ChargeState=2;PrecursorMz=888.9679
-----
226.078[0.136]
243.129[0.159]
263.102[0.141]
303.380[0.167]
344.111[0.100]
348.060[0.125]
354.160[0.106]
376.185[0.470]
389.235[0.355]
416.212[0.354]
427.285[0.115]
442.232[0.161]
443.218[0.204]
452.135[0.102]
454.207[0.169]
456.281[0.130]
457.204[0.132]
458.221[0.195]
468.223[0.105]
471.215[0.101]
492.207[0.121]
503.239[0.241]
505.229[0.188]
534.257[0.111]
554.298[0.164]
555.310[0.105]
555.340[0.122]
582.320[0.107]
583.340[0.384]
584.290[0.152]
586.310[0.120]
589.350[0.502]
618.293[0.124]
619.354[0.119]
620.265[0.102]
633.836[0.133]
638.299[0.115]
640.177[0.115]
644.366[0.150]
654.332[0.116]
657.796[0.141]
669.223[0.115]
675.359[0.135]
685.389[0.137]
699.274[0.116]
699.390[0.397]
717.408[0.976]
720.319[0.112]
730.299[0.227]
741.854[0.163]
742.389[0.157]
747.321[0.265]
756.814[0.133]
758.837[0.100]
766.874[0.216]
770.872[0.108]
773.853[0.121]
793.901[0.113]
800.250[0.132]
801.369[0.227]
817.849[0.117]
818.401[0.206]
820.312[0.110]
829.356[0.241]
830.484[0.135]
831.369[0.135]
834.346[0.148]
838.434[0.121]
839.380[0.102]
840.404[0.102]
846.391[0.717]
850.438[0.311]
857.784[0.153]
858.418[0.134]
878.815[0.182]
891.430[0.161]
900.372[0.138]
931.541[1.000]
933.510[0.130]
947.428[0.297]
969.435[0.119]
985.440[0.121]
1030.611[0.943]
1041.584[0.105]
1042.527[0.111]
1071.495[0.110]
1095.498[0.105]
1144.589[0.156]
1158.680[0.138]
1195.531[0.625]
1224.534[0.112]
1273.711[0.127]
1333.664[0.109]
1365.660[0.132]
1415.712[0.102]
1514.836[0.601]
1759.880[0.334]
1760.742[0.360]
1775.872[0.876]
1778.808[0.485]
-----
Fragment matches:
389.235  y3 +ELK
589.350  y5 +SL
717.408  y6 +Q
830.484  y7 +I
931.541  y8 +T
1030.611  y9 +V
1158.680  y10 +Q
1514.836  y13 +LEN
263.102  b2 +DF
376.185  b3 +L
505.229  b4 +E
747.321  b6 +NQ
846.391  b7 +V
947.428  b8 +T
699.390  y6-18
730.299  b6-17
829.356  b7-17
1042.527  b9-18
818.401  a7
458.221  int QSLE
471.215  int ENQV
Candidate: DFLENQVTIQSLELK
Confidence: confident, 99%
Modifications: none
Formula: C79H129N19O27
Calculated monoisotopic mass: 1775.9305 Da
Mass error: -5.2 ppm
Protein: Centromere protein F (CENPF, A0AAA9SYD6)
Species: Bos taurus
Measured neutral mass: 1775.921 Da

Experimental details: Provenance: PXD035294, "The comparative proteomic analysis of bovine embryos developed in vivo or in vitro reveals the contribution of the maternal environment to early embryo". Taxon: Bos taurus. Proteins were digested with trypsin. The instrument used was timsTOF.